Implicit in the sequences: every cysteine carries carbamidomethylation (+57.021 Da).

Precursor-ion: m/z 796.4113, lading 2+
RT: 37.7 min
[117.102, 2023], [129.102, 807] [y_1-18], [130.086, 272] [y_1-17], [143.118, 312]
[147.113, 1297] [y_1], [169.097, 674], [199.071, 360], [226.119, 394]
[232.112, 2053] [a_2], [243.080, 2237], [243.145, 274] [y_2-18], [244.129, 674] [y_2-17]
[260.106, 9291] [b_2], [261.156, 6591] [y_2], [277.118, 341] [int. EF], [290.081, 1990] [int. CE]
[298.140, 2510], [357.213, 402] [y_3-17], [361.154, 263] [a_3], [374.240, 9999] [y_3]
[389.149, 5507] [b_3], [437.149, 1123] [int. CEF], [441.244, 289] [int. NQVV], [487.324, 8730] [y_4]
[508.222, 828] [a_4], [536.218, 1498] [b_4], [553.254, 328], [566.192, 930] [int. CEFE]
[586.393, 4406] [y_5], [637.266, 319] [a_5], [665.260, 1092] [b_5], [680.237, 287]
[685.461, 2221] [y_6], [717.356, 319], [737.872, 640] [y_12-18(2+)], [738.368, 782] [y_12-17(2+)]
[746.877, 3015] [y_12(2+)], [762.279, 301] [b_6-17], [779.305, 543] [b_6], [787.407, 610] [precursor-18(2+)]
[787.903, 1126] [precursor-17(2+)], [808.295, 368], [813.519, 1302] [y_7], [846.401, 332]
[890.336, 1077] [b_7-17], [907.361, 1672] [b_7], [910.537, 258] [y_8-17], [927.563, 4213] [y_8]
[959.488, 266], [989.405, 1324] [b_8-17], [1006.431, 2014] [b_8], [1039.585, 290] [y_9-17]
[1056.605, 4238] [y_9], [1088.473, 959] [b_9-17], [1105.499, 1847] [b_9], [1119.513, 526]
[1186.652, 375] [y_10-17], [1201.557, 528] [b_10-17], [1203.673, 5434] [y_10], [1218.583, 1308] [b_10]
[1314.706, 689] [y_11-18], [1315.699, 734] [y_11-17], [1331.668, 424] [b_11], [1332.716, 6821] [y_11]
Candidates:
1) VCEFENQVVILNK (confidence 99%)
Modified residues: only the fixed ones | Calculated mass: 1590.8076 Da | Mass error: +0.3 ppm | Explained intensity: 90% | Bonds covered: 12 of 12 | Order taken from the database: none

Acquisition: Recorded for this sample: run type: standard. Acquired with HCD fragmentation. No biological sample was used; the peptides were synthesised.